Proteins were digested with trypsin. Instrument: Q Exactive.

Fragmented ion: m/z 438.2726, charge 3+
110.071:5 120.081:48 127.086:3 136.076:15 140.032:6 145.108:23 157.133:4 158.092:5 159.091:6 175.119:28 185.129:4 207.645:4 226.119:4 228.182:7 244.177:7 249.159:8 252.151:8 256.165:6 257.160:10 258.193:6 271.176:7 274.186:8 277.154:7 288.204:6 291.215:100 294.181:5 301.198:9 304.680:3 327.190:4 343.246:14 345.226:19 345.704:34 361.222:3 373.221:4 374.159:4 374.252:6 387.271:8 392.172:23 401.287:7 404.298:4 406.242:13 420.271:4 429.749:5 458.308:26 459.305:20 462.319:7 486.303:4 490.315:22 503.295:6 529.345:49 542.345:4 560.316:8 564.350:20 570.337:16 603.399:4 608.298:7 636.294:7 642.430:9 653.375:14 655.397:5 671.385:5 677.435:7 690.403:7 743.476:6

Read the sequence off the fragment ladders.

A precursor at m/z 438.2726 with charge 3+ means a neutral mass of 1311.796 Da.

The y series is read from the C-terminus and starts from water plus a proton (19.018):
y1 175.119: +156.101 = R
y2 274.186: +99.067 = V
y3 387.271: +113.085 = L/I
y4 458.308: +71.037 = A
y5 529.345: +71.037 = A
y6 642.430: +113.085 = L/I
y7 743.476: +101.046 = T
Step from the last y ion to MH+: 569.33 = residues left unassigned

b ladder (N-terminus first), start = proton (1.007):
b1 258.193: +257.186 = L/I with the terminal +144.10
b2 345.226: +87.033 = S
b4 570.337: +225.111 = possibly P + Q (order not shown)
b5 671.385: +101.048 = T

From these steps alone: [iTRAQ4plex]-LS[225.111 Da]TLAALVR. I and L are not distinguished.

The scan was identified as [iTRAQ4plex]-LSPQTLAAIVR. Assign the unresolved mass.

- PQ: calculated 225.111, observed 225.111
Calculated mass 1311.800 Da; observed 1311.796 Da.

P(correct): 0.99
Fragment assignments: 175.119 (y1); 274.186 (y2); 387.271 (y3); 458.308 (y4); 529.345 (y5); 642.430 (y6); 743.476 (y7); 258.193 (b1); 345.226 (b2); 570.337 (b4); 671.385 (b5); 158.092 (y1-17); 257.160 (y2-17); 653.375 (b5-18); 542.345 (a4); 256.165 (int. LAA); 145.108 (intact tag)